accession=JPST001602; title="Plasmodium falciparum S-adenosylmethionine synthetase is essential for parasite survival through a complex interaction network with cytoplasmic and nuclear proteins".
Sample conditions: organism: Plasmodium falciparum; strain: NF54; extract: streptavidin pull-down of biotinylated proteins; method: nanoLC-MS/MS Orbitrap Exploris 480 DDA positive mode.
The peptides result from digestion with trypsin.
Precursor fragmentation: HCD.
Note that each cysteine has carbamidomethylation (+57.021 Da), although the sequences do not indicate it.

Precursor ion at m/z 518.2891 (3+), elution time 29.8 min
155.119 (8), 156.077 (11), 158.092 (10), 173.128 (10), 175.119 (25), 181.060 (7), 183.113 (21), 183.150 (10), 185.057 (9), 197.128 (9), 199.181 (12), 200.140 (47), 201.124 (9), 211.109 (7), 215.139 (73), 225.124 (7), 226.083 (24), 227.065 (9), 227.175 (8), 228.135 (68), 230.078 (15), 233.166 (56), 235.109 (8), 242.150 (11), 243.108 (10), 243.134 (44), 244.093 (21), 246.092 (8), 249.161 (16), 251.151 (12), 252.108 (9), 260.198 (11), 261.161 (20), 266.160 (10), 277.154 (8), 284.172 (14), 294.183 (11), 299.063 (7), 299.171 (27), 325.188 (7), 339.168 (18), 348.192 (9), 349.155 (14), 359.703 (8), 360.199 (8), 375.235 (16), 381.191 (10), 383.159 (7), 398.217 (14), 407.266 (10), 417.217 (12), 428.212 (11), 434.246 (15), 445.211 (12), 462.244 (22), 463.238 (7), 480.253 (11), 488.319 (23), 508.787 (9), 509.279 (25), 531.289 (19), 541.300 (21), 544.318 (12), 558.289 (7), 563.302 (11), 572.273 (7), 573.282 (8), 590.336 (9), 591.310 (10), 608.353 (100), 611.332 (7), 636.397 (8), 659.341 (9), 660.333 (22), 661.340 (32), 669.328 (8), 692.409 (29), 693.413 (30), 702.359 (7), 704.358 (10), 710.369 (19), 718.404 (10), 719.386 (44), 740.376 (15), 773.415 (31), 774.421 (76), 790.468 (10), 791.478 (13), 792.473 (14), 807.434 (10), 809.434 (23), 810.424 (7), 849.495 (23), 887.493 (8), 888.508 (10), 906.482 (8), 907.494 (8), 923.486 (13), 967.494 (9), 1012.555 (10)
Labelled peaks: 284.172: y2 | 398.217: y3 | 608.353: y5 | 849.495: y7 | 1012.555: y8 | 243.134: b2 | 541.300: b5 | 704.358: b6 | 266.160: y2-18 | 381.191: y3-17 | 719.386: y6-17 | 360.199: y6-17^2 | 225.124: b2-18 | 215.139: a2 | 299.171: int. LNA | 325.188: int. PIN | 348.192: int. AYI | 428.212: int. ELNA | 462.244: int. PINH
Sequence: LELNAYIQPINHK
Confidence: almost certain, 99%
Could also be: -
Chemical formula: C71H113N19O20 | Explained intensity: 27% | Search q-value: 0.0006 | Neutral mass: 1551.845 Da | Residues whose order the peaks leave open: L1-E2, L3-A5, I7-Q8, P9-I10, H12-K13